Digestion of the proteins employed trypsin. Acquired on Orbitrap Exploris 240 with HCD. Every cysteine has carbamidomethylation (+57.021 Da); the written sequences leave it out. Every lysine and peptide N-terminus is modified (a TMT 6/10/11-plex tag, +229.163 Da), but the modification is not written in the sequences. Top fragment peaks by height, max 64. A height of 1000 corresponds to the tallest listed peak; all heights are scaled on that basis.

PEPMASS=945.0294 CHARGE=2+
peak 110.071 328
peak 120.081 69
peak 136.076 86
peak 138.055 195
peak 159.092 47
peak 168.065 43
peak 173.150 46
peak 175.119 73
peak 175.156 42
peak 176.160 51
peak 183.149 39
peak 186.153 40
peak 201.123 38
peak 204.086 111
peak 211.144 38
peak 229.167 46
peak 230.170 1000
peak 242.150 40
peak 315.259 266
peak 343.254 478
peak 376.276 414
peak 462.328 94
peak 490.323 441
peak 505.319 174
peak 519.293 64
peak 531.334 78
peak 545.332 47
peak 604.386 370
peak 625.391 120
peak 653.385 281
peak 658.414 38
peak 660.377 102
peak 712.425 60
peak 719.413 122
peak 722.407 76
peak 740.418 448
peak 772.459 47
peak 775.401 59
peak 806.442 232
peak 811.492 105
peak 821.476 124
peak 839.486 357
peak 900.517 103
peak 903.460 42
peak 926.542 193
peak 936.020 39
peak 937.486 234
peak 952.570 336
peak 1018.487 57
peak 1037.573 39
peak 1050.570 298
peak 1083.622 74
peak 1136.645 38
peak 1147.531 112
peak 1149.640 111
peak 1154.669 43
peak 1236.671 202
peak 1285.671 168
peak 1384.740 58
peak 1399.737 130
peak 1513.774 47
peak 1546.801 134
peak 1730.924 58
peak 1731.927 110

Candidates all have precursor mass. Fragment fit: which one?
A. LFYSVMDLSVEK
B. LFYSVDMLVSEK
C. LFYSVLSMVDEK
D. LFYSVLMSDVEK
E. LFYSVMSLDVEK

LFYSVLMSDVEK, choice D.

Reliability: 99%
Peak annotations: {"230.170": "whole tag", "343.254": "b1", "740.418": "b4", "490.323": "b2", "376.276": "y1", "604.386": "y3", "839.486": "b5", "952.570": "b6", "1050.570": "y7", "653.385": "b3", "315.259": "a1", "937.486": "y6", "806.442": "y5", "1236.671": "y9", "505.319": "y2", "1285.671": "b9", "1546.801": "y11", "1399.737": "y10", "821.476": "b5-18", "719.413": "y4", "625.391": "a3", "1149.640": "y8", "811.492": "a5", "462.328": "a2", "136.076": "imm Y", "722.407": "b4-18", "120.081": "imm F", "712.425": "a4", "1384.740": "b10", "1513.774": "b11", "936.020": "precursor-18^2"}